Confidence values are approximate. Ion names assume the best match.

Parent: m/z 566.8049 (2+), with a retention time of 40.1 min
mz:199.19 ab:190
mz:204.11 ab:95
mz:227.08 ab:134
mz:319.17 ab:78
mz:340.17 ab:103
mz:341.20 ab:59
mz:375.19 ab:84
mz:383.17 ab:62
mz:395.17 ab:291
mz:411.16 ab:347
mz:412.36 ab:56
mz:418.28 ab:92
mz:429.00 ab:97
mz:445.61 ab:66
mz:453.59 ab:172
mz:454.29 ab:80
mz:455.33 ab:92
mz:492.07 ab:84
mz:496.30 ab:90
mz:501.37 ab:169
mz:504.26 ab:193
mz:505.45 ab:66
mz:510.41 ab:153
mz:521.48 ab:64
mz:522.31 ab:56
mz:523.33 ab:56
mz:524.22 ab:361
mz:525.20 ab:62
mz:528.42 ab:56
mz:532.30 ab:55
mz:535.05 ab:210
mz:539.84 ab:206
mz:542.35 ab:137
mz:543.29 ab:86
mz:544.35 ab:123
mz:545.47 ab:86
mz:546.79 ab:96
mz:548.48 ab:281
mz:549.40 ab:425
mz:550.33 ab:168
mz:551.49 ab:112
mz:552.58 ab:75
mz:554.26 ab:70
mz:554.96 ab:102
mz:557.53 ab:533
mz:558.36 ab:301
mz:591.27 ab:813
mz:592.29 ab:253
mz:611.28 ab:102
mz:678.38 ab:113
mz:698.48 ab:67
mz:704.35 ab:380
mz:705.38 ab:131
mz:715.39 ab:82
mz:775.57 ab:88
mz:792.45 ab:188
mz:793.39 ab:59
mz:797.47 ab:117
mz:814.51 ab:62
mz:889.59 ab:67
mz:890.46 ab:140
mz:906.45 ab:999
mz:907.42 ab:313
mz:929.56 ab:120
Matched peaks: 204.11 (y2 +GK), 319.17 (y3 +D), 418.28 (y4 +V), 678.38 (y6 +LM[Oxidation]), 792.45 (y7 +N), 906.45 (y8 +N), 510.41 (y9++ +I), 227.08 (b2 +LI), 455.33 (b4 +NN), 715.39 (b6 +LM[Oxidation]), 814.51 (b7 +V), 929.56 (b8 +D), 698.48 (b6-NH3), 797.47 (b7-NH3), 199.19 (a2), 557.53 (prec-H2O++), 793.39 (y7 iso1), 907.42 (y8 iso1)
Match: LINNLM[Oxidation]VDGK
Probability correct: 0.99
Mods: oxidation on M6
Chemical formula: C48H85N13O16S
Calculated monoisotopic mass: 1131.5958 Da
Mass error: -0.5 ppm
Bond coverage: 7 of 9
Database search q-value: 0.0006
Protein match: Small ribosomal subunit protein uS7 (rpsG, Q18CF5)
Taxon: Clostridioides difficile
Order taken from the database: L5-M6, G9-K10

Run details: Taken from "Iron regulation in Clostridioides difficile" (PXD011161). The analysed material came from Clostridioides difficile 050-P50-2011. Conditions of this sample: material: cells (cytoplasmic proteome); genotype: wild type; treatment: low iron; dose: 0.2 µM iron; time: exponential growth phase; medium: Clostridium difficile minimal medium (CDMM). The peptides come from proteins digested with trypsin. The instrument in this experiment was LTQ Orbitrap Elite; ions were fragmented by CID. MS2 resolution: low (0.5 m/z tolerance).